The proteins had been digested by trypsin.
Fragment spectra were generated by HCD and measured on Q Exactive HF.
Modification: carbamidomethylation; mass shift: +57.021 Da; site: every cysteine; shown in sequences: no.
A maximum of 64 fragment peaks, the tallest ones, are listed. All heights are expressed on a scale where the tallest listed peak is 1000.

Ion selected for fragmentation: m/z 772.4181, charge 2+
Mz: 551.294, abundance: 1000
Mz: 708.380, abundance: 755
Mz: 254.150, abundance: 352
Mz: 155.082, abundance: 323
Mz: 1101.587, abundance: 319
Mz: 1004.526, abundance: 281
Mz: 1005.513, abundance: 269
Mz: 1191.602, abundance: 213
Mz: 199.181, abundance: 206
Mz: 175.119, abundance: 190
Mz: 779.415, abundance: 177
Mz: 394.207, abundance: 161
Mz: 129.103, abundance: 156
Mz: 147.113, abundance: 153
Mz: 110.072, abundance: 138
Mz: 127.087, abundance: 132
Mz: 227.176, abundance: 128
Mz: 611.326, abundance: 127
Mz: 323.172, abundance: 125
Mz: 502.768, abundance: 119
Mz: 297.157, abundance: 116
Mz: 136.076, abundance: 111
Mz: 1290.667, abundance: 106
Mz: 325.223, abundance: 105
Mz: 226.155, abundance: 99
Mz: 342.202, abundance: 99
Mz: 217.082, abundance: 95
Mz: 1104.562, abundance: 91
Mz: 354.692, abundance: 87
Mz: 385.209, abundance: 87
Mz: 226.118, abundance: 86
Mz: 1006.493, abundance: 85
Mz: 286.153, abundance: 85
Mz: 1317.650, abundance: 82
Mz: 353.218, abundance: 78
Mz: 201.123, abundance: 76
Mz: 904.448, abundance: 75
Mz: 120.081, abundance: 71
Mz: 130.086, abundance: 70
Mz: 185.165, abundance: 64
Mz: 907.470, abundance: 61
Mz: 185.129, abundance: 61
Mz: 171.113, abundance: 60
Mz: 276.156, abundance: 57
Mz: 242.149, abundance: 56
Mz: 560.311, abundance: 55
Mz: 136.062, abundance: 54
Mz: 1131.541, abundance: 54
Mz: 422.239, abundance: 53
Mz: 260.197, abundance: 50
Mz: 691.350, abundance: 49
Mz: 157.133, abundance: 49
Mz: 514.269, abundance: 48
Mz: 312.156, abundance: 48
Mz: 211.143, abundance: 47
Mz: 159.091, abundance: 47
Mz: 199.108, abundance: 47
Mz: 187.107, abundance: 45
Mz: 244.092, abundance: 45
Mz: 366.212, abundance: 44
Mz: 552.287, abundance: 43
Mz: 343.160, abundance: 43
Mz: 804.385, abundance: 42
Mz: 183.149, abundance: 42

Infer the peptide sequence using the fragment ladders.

A neutral mass of 1542.822 Da follows from the precursor at m/z 772.4181 with charge 2+.

y ladder (C-terminus first), start = water + proton (19.018):
y1 175.119: +156.101 = R
y? 514.269: +339.150 = an open gap
y? 611.326: +97.057 = P
y? 708.380: +97.054 = P
y? 779.415: +71.035 = A
y? 907.470: +128.055 = Q
y? 1004.526: +97.056 = P
y? 1101.587: +97.061 = P
y? 1317.650: +216.063 = possibly D + T, or E + S (order not shown)
Remaining mass between the last y ion and MH+: 226.18 = a mass that would fit L/I + L/I

The b series is read from the N-terminus and starts from a proton (1.007):
b2 227.176: +226.169 = a mass that would fit L/I + L/I
b3 342.202: +115.026 = D

Between the cleavages of b 342.202 and y 1101.587, by the precursor mass: 101.05 = T

Reading, N- to C-terminus: [226.169 Da]DTPPQAPP[339.150 Da]R (unresolved stretches are given as masses).

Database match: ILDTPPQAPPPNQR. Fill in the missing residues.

IL accounts for the 226.169 gap (calc. 226.168).
PNQ accounts for the 339.150 gap (calc. 339.154).
Peptide mass: 1542.815 Da (calculated).

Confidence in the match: 99%
What each peak is:
| m/z | ion |
|---|---|
| 171.113 | internal TP-CO |
| 175.119 | y1 |
| 199.108 | internal TP |
| 199.181 | a2 |
| 217.082 | internal DT |
| 226.118 | internal PQ |
| 227.176 | b2 |
| 286.153 | y2-NH3 |
| 297.157 | internal PQA |
| 323.172 | internal PPQ |
| 342.202 | b3 |
| 394.207 | internal PPQA |
| 502.768 | y9^2+ |
| 514.269 | y4 |
| 551.294 | y10^2+ |
| 611.326 | y5 |
| 691.350 | y6-NH3 |
| 708.380 | y6 |
| 779.415 | y7 |
| 907.470 | y8 |
| 1004.526 | y9 |
| 1101.587 | y10 |
| 1317.650 | y12 |